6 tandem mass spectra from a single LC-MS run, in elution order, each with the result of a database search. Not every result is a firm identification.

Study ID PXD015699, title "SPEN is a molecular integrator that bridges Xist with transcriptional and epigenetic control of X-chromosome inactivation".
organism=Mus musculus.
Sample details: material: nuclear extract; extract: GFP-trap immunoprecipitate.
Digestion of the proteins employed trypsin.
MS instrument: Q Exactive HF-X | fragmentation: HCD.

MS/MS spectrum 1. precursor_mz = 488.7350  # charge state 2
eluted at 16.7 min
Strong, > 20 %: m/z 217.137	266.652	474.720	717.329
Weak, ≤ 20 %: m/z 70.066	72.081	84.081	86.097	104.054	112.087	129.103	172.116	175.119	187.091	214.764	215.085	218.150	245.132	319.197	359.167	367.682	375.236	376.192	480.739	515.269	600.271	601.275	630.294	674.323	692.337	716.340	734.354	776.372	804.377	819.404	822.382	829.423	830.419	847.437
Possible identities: no peptide assigned
Precursor neutral mass: 975.455 Da

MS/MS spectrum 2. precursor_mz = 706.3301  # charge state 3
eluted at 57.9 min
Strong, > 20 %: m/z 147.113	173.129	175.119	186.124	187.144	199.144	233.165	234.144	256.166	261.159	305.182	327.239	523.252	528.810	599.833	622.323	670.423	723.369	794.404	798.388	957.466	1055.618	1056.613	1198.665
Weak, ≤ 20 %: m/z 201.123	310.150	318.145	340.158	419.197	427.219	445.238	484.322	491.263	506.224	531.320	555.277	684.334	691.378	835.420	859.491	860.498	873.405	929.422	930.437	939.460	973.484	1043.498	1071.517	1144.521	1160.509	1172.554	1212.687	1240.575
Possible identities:
1. LFTAHNNM(ox)TNYATVW(diox)ASK | 90%
Modified residues: oxidation on M8 and dioxidation on W15
Molecular formula: C93H137N25O30S
Precursor error: +0.0 ppm
Cleavages seen: 12 of 17
Precursor neutral mass: 2115.968 Da
Peak labels:
y1	147.113
y2	234.144
y3	305.182
y4	523.252
y5	622.323
y6	723.369
y7	794.404
y8	957.466
y9	1071.517
y10	1172.554
b2	261.159
b7	798.388
b10	1160.509
y4-NH3	506.224
y8-H2O	939.460
a2	233.165
internal TAH	310.150

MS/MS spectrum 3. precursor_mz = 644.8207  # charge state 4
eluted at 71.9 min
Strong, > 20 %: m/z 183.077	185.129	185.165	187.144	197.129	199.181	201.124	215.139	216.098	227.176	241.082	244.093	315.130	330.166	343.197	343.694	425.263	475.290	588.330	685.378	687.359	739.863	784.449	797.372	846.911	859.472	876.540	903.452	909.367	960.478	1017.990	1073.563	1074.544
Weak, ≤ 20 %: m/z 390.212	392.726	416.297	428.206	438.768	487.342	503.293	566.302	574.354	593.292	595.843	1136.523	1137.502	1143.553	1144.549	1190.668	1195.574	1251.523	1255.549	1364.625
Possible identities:
1. IADQLDNIVDMREYDVPYHIR as its M+1 isotope | 99%
Modified residues: none
Molecular formula: C113H175N31O36S
Cleavages seen: 13 of 20
Precursor neutral mass: 2575.254 Da (M+1 peak)
Peak labels:
y3	425.263
y4	588.330
y5	685.378
y5++	343.197
y6	784.449
y6++	392.726
y11++	739.863
y12++	797.372
y13++	846.911
y14++	903.452
y15++	960.478
y16++	1017.990
y17++	1074.544
b2	185.129
b4	428.206
b19++	1144.549
internal VP	197.129
internal DQ-CO	216.098
internal DQ	244.093
internal ADQ	315.130

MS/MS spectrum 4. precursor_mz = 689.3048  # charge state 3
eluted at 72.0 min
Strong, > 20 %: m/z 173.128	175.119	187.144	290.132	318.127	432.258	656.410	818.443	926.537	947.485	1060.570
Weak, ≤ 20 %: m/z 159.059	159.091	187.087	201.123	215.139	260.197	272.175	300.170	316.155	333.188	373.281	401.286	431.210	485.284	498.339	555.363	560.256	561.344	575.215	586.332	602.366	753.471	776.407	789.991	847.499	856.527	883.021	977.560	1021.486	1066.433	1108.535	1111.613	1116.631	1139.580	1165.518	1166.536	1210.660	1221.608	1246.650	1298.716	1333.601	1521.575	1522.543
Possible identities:
1. SLDGSGSEPAVCE(-h2o)M(ox)CGIVGTR | 85%
Modified residues: dehydration on E13 and oxidation on M14
Molecular formula: C82H136N24O32S3
Precursor error: +0.5 ppm
Cleavages seen: 10 of 20
Precursor neutral mass: 2064.893 Da
Peak labels:
y1	175.119
y3	333.188
y4	432.258
y6	602.366
y10	1066.433
y11	1165.518
y13	1333.601
b2	201.123
b3	316.155
b16	1521.575
a2	173.128

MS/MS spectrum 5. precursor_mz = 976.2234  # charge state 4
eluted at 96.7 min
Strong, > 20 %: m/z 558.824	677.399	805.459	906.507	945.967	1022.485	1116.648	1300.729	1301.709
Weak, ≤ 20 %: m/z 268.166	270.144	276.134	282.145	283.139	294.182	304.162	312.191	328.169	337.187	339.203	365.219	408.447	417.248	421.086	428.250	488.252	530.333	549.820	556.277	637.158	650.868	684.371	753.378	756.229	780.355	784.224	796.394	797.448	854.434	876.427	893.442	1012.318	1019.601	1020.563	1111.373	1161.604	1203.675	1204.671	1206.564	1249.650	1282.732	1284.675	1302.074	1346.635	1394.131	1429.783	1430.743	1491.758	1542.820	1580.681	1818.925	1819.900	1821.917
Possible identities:
1. FSCTDCE(-h2o)PM(ox)VIDKLPFDKYELEPSPLTQFILER | 10%
2. FS(-h2o)CTDCEPM(ox)VIDKLPFDKYELEPSPLTQFILER | 10%
3. FSCTD(-h2o)CEPM(ox)VIDKLPFDKYELEPSPLTQFILER | 10%
4. FSCT(-h2o)DCEPM(ox)VIDKLPFDKYELEPSPLTQFILER | 5%
Same sequence; the site is what is uncertain.
Precursor neutral mass: 3900.864 Da
Peak labels for the leading candidate:
y2	304.162
y3	417.248
y4	530.333
y5	677.399
y5++	339.203
y6	805.459
y7	906.507
y8	1019.601
y9	1116.648
y9++	558.824
y10	1203.675
y11	1300.729
y11++	650.868
y12	1429.783
y19++	1161.604
b9	1012.318
b14	1580.681
y9-H2O++	549.820
y11-H2O	1282.732
internal QF	276.134
internal PSP	282.145
internal PLT-H2O	294.182
internal PLT	312.191
internal PFDK	488.252
internal PFDKYE	780.355
y10 iso1	1204.671

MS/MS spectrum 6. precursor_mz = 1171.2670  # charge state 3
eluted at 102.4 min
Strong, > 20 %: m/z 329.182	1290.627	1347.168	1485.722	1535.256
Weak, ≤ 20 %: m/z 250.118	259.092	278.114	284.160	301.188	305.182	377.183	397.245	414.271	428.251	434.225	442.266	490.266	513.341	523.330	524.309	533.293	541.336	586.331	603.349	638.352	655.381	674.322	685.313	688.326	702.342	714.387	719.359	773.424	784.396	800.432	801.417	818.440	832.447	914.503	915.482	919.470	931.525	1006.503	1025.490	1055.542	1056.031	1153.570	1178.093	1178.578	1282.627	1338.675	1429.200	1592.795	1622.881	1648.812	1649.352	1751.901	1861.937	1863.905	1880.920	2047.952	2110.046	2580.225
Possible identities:
1. TNLIVNYLPQNMTQEELRSLFSSIGEVESAK as its M+1 isotope | 99%
Modified residues: none
Molecular formula: C153H248N40O52S
Cleavages seen: 18 of 30
Precursor neutral mass: 3510.779 Da (M+1 peak)
Peak labels:
y3	305.182
y4	434.225
y5	533.293
y7	719.359
y8	832.447
y9	919.470
y10	1006.503
y11	1153.570
y15	1622.881
y16	1751.901
y19	2110.046
y19++	1055.542
y21++	1178.093
y23	2580.225
y23++	1290.627
y24++	1347.168
y26++	1485.722
y27++	1535.256
b3	329.182
b4	442.266
b5	541.336
b6	655.381
b7	818.440
b8	931.525
y7-NH3	702.342
y17-NH3	1863.905
y24-NH3++	1338.675
b5-H2O	523.330
b5-NH3	524.309
b6-NH3	638.352
b7-H2O	800.432
b7-NH3	801.417
b8-NH3	914.503
a3	301.188
a4	414.271
a5	513.341
internal NY-CO	250.118
internal EE	259.092
internal NY	278.114
internal VNY	377.183
internal IVNY	490.266